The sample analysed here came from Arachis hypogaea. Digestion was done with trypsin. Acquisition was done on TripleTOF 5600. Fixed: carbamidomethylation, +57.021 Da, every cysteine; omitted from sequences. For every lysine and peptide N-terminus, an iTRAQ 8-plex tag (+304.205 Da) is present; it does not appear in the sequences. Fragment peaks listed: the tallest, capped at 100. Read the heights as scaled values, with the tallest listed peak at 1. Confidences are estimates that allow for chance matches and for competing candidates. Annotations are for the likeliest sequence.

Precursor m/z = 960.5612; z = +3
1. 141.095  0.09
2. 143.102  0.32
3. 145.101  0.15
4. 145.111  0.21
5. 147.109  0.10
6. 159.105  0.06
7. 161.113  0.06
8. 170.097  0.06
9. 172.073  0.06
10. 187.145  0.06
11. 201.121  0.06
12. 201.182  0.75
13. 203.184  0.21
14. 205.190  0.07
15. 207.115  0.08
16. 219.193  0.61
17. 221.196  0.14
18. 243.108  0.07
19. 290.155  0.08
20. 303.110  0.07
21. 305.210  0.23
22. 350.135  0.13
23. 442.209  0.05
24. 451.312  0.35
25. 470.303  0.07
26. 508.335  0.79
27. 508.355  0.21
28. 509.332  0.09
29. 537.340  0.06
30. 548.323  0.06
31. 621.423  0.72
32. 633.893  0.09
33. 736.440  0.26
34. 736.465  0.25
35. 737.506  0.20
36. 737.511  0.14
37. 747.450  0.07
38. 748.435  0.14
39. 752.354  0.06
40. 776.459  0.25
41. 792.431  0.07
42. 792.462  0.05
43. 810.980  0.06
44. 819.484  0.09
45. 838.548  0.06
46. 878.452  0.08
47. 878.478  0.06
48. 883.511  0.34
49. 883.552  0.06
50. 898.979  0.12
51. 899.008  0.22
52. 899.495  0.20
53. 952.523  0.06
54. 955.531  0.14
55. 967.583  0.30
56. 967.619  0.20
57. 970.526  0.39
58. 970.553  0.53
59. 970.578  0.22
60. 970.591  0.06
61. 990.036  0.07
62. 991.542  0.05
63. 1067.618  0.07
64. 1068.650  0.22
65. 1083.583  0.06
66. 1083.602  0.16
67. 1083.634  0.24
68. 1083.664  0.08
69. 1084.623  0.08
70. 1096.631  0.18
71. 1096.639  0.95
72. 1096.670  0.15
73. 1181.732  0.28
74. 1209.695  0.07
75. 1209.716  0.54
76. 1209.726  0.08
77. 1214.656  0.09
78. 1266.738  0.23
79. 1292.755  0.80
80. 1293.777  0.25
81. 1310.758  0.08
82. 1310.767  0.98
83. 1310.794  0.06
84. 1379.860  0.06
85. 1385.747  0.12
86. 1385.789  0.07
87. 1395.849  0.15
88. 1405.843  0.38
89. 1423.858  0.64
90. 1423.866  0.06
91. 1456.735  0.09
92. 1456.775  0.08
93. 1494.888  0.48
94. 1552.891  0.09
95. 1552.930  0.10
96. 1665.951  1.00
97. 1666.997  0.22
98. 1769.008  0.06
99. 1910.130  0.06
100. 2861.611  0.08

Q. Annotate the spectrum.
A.
y(1) +K	451.312
y(2) +G	508.335
y(3) +I	621.423
y(4) +D	736.440
y(5) +F	883.511
y(6) +S	970.553
y(7) +L	1083.634
y(8) +M	1214.656
y(10) +GN	1385.747
y(11) +A	1456.775
b(1) +K	737.511
b(2) +T	838.548
b(3) +E	967.619
b(4) +E	1096.639
b(5) +I	1209.726
b(6) +T	1310.767
b(7) +L	1423.858
b(8) +A	1494.888
b(9) 2+ +G	776.459
b(10) +N	1665.951
b(11) 2+ +M	899.008
b(12) 2+ +L	955.531
y(6)-H2O	952.523
b(6)-H2O	1292.755
b(7)-H2O	1405.843
b(13)-H2O 2+	990.036
a(4)	1068.650
a(5)	1181.732
a(7)	1395.849
LS internal	201.121
AGN internal	243.108
GNM internal	303.110
SFD internal	350.135
tag ion	305.210

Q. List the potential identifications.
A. KTEEITLAGNMLSFDIGK
Assignment confidence: 0.99

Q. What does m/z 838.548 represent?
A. m/z 838.548 corresponds to b(2), i.e. the first 2 residues (KT), charge 1+.

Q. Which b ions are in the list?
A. b1, b2, b3, b4, b5, b6, b7, b8, b9, b10, b11 and b12.

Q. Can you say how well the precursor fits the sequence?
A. Referenced to the computed m/z of 960.5487, the error is +13.0 ppm.

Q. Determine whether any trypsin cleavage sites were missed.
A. Yes, 1: after K1.